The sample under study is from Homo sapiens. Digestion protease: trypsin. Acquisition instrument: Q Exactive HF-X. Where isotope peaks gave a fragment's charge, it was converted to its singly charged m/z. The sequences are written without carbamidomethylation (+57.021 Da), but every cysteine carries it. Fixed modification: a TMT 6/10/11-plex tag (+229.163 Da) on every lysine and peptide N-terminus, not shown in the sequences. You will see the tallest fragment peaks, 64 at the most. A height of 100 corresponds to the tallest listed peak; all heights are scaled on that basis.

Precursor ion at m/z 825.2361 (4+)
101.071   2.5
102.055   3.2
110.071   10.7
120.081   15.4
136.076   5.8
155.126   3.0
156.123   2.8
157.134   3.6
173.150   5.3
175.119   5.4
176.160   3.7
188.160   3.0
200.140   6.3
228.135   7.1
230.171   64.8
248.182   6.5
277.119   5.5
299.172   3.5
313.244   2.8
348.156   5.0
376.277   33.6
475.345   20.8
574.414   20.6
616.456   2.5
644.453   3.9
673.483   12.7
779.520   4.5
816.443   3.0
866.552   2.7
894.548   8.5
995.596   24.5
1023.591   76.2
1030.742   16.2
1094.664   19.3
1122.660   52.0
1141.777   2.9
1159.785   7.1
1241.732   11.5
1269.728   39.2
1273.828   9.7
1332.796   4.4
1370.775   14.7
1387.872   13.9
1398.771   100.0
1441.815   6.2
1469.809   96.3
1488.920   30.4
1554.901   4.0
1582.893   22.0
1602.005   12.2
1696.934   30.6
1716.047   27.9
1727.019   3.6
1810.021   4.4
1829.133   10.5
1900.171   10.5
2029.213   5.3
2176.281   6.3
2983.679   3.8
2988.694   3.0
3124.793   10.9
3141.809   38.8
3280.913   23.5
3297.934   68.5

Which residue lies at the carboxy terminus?
Lysine (K).

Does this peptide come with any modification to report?
No, none.

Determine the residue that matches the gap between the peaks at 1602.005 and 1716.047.
The spacing comes out at 114.042. That corresponds to asparagine (N), residue mass 114.043.

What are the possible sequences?
GKYSEVFEAINITNNEKVVVK
Confidence: 0.99
Close rivals: n/a

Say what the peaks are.
y1 376.28
y2 475.35
y3 574.41
y4 673.48
y5 1030.74
y6 1159.79
y7 1273.83
y8 1387.87
y9 1488.92
y10 1602.01
y11 1716.05
y12 1829.13
y13 1900.17
y14 2029.21
y15 2176.28
b2 644.45
b4 894.55
b5 1023.59
b6 1122.66
b7 1269.73
b8 1398.77
b9 1469.81
b10 1582.89
b11 1696.93
b12 1810.02
y6-18 1141.78
a2 616.46
a3 779.52
a4 866.55
a5 995.60
a6 1094.66
a7 1241.73
a8 1370.78
a9 1441.82
a10 1554.90
parent 3297.93
internal IN-28 200.14
internal IN 228.14
internal FE 277.12
internal AIN 299.17
internal FEA 348.16
imm E 102.06
imm F 120.08
imm Y 136.08
intact tag 230.17

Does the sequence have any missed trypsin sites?
Count: 2. Location: after K2 and K17.

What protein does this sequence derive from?
Casein kinase II subunit alpha (CSNK2A1, P68400), residues 48 to 68; it is shared, with other genes numbering 1.

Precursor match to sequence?
m/z (calc) = 825.2362; error = -0.1 ppm.

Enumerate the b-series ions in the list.
b2, b4, b5, b6, b7, b8, b9, b10, b11 and b12.